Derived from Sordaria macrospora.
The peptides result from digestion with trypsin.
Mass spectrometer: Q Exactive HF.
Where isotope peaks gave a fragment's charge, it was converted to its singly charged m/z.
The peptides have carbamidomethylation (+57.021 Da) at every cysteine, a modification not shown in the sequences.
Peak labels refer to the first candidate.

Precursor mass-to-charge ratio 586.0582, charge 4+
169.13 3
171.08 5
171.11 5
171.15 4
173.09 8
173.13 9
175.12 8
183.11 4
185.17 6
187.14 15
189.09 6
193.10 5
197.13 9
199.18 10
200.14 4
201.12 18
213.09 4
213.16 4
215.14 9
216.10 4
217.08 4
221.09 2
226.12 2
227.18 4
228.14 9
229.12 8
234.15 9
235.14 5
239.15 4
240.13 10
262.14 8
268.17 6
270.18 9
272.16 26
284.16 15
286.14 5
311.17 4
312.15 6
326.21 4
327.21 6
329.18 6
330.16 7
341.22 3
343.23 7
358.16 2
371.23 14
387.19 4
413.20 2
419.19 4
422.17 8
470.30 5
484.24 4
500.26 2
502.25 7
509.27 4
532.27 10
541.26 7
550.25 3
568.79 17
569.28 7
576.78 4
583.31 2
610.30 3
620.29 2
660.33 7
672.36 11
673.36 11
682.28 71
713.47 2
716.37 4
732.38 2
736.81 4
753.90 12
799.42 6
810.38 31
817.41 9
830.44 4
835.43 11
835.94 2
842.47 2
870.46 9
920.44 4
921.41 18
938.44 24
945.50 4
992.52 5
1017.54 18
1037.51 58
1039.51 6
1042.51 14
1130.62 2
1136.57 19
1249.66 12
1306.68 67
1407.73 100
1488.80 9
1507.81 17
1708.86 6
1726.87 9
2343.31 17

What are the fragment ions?
262.14 → y2
422.17 → y3
682.28 → y5
810.38 → y6
938.44 → y7
1037.51 → y8
1136.57 → y9
568.79 → y9²⁺
1249.66 → y10
1306.68 → y11
1407.73 → y12
753.90 → y13²⁺
1726.87 → y15
173.09 → b2
502.25 → b5
672.36 → b7
835.43 → b8
920.44 → y7-H2O
921.41 → y7-NH3
1488.80 → y13-H2O
1708.86 → y15-H2O
268.17 → b3-H2O
484.24 → b5-H2O
817.41 → b8-H2O
1017.54 → b10-H2O
171.11 → int. LG
173.13 → int. VT-CO
183.11 → int. VT-H2O
185.17 → int. LV-CO
187.14 → int. TI-CO
189.09 → int. TD-CO
193.10 → int. GY-CO
197.13 → int. TI-H2O
200.14 → int. VQ-CO
201.12 → int. VT
213.16 → int. LV
215.14 → int. TI
217.08 → int. TD
221.09 → int. GY
228.14 → int. VQ
229.12 → int. DL
270.18 → int. GLV
272.16 → int. TGL
286.14 → int. DLG
312.15 → int. ITD-H2O
330.16 → int. ITD
371.23 → int. VTGL
387.19 → int. TDLG

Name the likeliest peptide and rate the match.
1) ATITDLGYVTGLVVQKPYCDK, probability 0.99

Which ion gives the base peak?
The peak at m/z 1407.73 is assigned to y12, which represents the last 12 residues (TGLVVQKPYCDK), charge 1+.

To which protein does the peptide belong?
Uncharacterized protein (SMACR_00311, A0A8S9A492), residues 198 to 218.

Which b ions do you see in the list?
b2, b5, b7 and b8.